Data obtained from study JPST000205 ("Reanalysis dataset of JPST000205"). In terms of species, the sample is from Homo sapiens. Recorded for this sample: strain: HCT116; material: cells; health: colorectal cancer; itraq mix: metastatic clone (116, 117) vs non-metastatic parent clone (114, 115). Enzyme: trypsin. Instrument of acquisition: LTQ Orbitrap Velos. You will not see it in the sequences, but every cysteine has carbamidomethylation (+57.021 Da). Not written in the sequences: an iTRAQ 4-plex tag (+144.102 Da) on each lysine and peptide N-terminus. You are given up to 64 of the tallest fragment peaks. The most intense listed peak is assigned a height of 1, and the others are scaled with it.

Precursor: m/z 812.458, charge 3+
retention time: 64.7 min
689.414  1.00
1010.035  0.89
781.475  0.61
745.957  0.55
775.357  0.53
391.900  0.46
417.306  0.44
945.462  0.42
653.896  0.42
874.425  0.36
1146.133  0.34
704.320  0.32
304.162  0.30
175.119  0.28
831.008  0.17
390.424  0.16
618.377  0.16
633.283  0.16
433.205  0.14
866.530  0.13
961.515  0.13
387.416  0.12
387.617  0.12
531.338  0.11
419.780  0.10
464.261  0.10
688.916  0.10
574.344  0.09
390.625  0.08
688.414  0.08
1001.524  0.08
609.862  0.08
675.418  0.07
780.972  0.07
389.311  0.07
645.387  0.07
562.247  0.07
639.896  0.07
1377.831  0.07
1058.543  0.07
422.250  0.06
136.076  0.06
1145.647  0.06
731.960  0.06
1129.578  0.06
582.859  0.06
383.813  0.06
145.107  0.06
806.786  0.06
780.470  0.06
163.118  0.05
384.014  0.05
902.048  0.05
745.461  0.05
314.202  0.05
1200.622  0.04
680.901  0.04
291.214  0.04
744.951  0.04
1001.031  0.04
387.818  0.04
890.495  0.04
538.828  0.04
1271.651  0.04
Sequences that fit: {"KPPARPSAAAAAIAVAAAEEER": "confident"}
Mods: only the fixed ones
Formula: C100[13C]6H179N31[15N]2O32
Cleavages seen: 16 of 21
Taxon: Homo sapiens
Neutral mass: 2434.352 Da
Order taken from the database: P3-R5, P6-A9
Annotation: b12++ at 689.414, y21++ at 1010.035, b14++ at 781.475, b13++ at 745.957, y7 at 775.357, b1 at 417.306, y9 at 945.462, b11++ at 653.896, y8 at 874.425, y6 at 704.320, y2 at 304.162, y1 at 175.119, b15++ at 831.008, b10++ at 618.377, y5 at 633.283, y3 at 433.205, b16++ at 866.530, y20++ at 961.515, b5++ at 419.780, b9-NH3++ at 574.344, y21-NH3++ at 1001.524, b10-NH3++ at 609.862, a1 at 389.311, b11-NH3++ at 645.387, y4 at 562.247, b12 at 1377.831, y10 at 1058.543, int. PPAR at 422.250, y11 at 1129.578, b9++ at 582.859, cleaved tag at 145.107, precursor-NH3+++ at 806.786, b17++ at 902.048, y12 at 1200.622, b12-NH3++ at 680.901, y21-H2O++ at 1001.031, b8-NH3++ at 538.828, y13 at 1271.651